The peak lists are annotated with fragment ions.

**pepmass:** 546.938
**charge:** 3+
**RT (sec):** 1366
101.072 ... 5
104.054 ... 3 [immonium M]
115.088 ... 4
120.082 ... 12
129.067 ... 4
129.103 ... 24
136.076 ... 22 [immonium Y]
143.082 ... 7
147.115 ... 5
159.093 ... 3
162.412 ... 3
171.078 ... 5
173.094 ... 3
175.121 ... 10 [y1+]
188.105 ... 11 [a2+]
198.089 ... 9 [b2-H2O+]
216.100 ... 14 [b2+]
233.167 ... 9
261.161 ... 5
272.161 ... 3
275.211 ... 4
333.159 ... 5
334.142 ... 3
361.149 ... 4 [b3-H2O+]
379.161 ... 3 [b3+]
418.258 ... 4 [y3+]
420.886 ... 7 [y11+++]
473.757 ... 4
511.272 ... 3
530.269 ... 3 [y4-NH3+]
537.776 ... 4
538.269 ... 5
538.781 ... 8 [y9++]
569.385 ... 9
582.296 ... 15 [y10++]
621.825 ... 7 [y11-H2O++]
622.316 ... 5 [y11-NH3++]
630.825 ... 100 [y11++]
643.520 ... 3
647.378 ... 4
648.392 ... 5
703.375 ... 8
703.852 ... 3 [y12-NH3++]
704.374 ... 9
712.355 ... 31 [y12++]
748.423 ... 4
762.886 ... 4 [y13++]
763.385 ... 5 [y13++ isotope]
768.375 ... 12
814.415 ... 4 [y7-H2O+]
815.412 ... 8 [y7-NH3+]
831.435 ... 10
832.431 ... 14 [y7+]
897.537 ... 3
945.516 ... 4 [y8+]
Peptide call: NTYPSMIGLDESRR
Probability: 0.99
Also possible: nothing close
Molecular formula: C68H111N21O24S | Monoisotopic mass: 1637.7832 Da | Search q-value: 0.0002 | Source protein: Polyprenyl synthetase (C3Y92_09320, A0A4P6HJV2) | Residues the ladder does not order: G8-E11, S12-R13

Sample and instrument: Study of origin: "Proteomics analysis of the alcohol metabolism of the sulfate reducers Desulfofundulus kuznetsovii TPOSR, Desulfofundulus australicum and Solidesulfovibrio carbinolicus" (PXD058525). Recorded for this sample: material: cells; genotype: wild type; treatment: electron donor: ethanol; dose: 20 mM; medium: sulfate basal medium with cobalt and vitamin B12; time: mid-exponential phase. Protease for the digest: trypsin. Acquisition details: instrument Orbitrap Exploris 480, fragmentation HCD.